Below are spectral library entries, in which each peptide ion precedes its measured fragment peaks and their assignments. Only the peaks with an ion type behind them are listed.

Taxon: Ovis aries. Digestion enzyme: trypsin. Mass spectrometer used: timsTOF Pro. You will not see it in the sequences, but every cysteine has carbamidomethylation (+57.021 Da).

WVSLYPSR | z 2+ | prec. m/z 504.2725
359.206 165 y_3
522.273 224 y_4
722.382 999 y_6
821.447 140 y_7
Certainty: 0.99